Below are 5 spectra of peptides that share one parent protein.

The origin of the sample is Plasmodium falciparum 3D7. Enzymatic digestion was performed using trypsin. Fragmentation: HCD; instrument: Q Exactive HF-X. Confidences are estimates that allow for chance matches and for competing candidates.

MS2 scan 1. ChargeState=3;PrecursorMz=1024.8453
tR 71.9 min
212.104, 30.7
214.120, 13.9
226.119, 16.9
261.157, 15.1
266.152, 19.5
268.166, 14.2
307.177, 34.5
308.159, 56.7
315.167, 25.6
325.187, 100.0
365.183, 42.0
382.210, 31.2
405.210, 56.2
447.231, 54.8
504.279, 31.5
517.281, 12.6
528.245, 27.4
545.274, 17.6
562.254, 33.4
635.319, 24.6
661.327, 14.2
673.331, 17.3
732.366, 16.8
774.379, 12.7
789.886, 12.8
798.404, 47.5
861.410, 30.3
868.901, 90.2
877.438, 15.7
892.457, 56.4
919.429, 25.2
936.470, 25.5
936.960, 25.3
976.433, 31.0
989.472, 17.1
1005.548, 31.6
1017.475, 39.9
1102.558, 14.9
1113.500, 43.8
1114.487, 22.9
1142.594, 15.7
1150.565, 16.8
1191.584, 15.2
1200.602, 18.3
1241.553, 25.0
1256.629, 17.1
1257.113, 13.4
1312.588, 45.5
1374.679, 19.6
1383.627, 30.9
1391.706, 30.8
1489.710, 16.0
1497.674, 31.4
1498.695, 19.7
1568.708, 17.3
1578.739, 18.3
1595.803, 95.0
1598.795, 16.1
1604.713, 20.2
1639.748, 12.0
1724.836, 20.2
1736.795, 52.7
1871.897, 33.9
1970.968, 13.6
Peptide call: NPIGYQTSQLVFEPQNNHIGSLMVGSNK, probability 99%
Peak labels:
b3 325.187
y15 1595.803
b3-NH3 308.159
y9 892.457
y4 405.210
y15^2 798.404
b4-NH3 365.183
b3-H2O 307.177
y17 1871.897
y10 1005.548
y5 504.279
b4 382.210
b2 212.104
b8 861.410
b5-NH3 528.245
y17^2 936.470
y6 635.319
y16 1724.836
y25^2 1374.679
y22^2 1200.602
b5 545.274
b6 673.331
y12 1256.629
b9 989.472
PQ internal 226.119
y11 1142.594
y22-H2O^2 1191.584
y2 261.157
b10 1102.558
PIG internal 268.166
y18 1970.968
y15-NH3^2 789.886
b7 774.379
a5 517.281

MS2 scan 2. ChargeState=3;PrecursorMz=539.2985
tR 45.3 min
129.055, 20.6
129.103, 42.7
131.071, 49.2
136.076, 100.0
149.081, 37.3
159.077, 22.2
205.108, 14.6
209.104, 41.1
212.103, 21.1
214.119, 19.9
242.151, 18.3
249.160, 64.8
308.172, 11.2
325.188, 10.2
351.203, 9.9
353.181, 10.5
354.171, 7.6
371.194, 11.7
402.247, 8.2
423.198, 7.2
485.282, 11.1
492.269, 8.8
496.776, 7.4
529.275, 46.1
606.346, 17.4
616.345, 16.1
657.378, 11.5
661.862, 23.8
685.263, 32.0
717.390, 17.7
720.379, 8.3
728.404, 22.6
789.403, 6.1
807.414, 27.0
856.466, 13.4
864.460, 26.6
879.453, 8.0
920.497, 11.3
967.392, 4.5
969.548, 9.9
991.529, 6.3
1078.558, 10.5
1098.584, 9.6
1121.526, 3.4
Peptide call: YLQLELQAKPQER, probability 99%
Peak labels:
Imm-Y 136.076
a2 249.160
y4 529.275
y11-NH3^2 661.862
y6 728.404
y10^2 606.346
y7 856.466
QLE internal 371.194
y5 657.378
y8^2 485.282
QLE-H2O internal 353.181
y8 969.548
y9 1098.584
Another precursor seems to contribute: VNFTVDQVR [z=2] - b2 214.119, y3 402.247, y5 616.345, y6 717.390, y7 864.460

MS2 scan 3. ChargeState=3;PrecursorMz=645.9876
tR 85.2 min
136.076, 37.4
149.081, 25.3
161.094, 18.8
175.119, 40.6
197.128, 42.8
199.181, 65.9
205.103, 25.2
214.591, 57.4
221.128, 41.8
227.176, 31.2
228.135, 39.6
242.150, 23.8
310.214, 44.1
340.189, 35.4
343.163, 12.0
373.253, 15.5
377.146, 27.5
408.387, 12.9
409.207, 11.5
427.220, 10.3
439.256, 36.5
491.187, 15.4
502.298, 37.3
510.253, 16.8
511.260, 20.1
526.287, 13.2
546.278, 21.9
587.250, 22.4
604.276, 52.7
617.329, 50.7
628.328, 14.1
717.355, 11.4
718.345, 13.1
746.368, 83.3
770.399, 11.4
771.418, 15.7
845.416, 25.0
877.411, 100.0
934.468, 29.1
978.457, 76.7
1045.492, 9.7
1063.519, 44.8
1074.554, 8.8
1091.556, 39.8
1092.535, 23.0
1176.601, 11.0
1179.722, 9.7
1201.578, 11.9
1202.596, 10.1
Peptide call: INFNDIQLTMEDEVVR, probability 99%
Peak labels:
y7 877.411
y6 746.368
y8 978.457
b5 604.276
y5 617.329
y1 175.119
y9 1091.556
b2 228.135
y4 502.298
FND internal 377.146
b7 845.416
IQ internal 242.150
b5-NH3 587.250
y9^2 546.278
y3 373.253
NFND internal 491.187
NDI internal 343.163
y10-H2O 1201.578
b6 717.355

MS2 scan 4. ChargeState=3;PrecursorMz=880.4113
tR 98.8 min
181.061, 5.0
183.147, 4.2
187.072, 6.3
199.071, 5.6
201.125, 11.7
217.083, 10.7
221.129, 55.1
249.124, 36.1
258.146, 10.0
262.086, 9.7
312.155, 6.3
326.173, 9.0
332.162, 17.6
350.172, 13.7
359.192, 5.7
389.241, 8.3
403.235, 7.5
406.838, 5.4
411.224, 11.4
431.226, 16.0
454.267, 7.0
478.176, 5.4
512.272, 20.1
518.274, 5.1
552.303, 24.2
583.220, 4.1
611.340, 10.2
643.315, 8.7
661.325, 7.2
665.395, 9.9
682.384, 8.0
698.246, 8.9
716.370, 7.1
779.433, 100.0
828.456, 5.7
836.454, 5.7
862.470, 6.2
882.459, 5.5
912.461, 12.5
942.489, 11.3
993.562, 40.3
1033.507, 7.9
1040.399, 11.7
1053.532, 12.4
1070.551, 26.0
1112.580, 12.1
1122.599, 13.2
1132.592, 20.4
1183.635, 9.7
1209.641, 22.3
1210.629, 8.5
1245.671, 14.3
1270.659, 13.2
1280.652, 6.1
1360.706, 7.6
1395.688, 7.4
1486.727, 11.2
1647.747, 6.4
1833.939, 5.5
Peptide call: NM[+15.9949]SFSDINDLSESIQNYLYLEK, probability 99%
Peak labels:
y8 1070.551
y4 552.303
y10 1270.659
y8-NH3 1053.532
b9 1040.399
y7 942.489
y12 1486.727
y2-H2O 258.146
y5 665.395
b2 262.086
y9 1183.635
b6 698.246
y3 389.241
y6 828.456
b4-H2O 478.176
b5 583.220
Another precursor seems to contribute: TFTVTEKPEVIDASELTPAVTTYK [z=3] - b2 249.124, b3 350.172, y3 411.224, y4 512.272, y5 611.340, y7 779.433, y9 993.562, y10 1122.599, b10 1132.592, y11 1209.641, b11 1245.671, b12 1360.706, y17 1833.939

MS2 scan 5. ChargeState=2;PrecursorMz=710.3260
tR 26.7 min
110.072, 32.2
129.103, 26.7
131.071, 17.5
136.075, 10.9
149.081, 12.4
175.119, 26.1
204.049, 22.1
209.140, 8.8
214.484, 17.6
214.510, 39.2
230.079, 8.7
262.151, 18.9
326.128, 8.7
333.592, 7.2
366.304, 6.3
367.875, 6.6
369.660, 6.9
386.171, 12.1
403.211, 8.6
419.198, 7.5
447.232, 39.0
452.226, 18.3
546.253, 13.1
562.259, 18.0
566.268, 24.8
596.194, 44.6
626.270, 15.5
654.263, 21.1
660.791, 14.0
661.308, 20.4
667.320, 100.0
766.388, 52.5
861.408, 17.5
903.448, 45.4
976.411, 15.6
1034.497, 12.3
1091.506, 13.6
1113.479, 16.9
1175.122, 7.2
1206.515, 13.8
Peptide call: VNDGMHVTYNNR, probability 99%
Peak labels:
y5 667.320
y6 766.388
y7 903.448
Imm-H 110.072
y1 175.119
y4 566.268
b6 654.263
y7^2 452.226
b10-H2O 1113.479
a6 626.270
y11^2 660.791
y10 1206.515
y9 1091.506
y9^2 546.253
y8 1034.497
b4 386.171
Imm-Y 136.075
ND internal 230.079
GMH internal 326.128
y3 403.211

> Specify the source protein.
Rhoptry neck protein 3 (PF3D7_1252100, Q8I4R5).